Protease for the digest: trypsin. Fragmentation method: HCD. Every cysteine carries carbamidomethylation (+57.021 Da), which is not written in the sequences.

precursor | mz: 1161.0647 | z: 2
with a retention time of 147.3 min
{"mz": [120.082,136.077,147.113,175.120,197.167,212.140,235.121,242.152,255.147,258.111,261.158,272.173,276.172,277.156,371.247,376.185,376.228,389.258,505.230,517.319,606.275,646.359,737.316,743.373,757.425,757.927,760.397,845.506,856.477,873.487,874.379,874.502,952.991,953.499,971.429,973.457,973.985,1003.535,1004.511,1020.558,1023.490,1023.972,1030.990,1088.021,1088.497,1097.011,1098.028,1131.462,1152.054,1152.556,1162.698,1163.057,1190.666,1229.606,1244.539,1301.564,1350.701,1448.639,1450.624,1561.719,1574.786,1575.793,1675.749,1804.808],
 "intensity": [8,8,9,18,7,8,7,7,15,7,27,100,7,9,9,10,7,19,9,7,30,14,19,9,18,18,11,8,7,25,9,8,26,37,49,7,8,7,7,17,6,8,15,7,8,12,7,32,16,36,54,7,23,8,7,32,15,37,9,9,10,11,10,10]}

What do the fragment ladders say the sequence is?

Neutral mass 2320.115 Da (precursor m/z 1161.0647, 2+).

The y series is read from the C-terminus and starts from water plus a proton (19.018):
y1 147.113: +128.095 = K
y2 261.158: +114.045 = N
y3 376.185: +115.027 = D
y4 505.230: +129.045 = E
y5 606.275: +101.045 = T
y6 737.316: +131.041 = M
y7 874.379: +137.063 = H
y8 971.429: +97.050 = P
y9 1131.462: +160.033 = C(+57.02)
y10 1244.539: +113.077 = L/I
y11 1301.564: +57.025 = G
y12 1448.639: +147.075 = F
y13 1561.719: +113.080 = L/I
y14 1675.749: +114.030 = N
y15 1804.808: +129.059 = E
From the final y ion to the full peptide (MH+): 516.31 = residues left unassigned

b ladder, starting at 1.007 for a proton, read from the N-terminus:
b2 276.172: +275.165 = perhaps F + K (order unknown)
b3 389.258: +113.086 = L/I
b4 517.319: +128.061 = Q
b5 646.359: +129.040 = E
b6 760.397: +114.038 = N
b7 873.487: +113.090 = L/I
b8 1020.558: +147.071 = F
b10 1190.666: +170.108 = perhaps A + V, or G + L/I (order unknown)
b11 1350.701: +160.035 = C(+57.02)

Putting the steps together: [275.165]LQENLFGLCPHMTEDNK. This is not a full sequence. Leu and Ile weigh the same, so both are written L.

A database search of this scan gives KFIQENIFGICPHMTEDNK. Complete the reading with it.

- KF: calculated 275.163, observed 275.165
Whole peptide: calculated 2320.098 Da, measured 2320.115.

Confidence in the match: 99%
Annotation: {"y1": 147.11, "y2": 261.16, "y3": 376.19, "y4": 505.23, "y5": 606.28, "y6": 737.32, "y7": 874.38, "y8": 971.43, "y9": 1131.46, "y10": 1244.54, "y11": 1301.56, "y12": 1448.64, "y13": 1561.72, "y14": 1675.75, "y15": 1804.81, "y17 2+": 1023.49, "y18 2+": 1097.01, "b2": 276.17, "b3": 389.26, "b4": 517.32, "b5": 646.36, "b6": 760.40, "b7": 873.49, "b8": 1020.56, "b10": 1190.67, "b11": 1350.70, "b16 2+": 973.46, "b17 2+": 1030.99, "b18 2+": 1088.02, "y18-NH3 2+": 1088.50, "b3-H2O": 371.25, "b6-NH3": 743.37, "b8-NH3": 1003.54, "prec-H2O 2+": 1152.05, "prec-NH3 2+": 1152.56, "PH internal": 235.12, "IQ internal": 242.15, "QE internal": 258.11, "Imm-F": 120.08}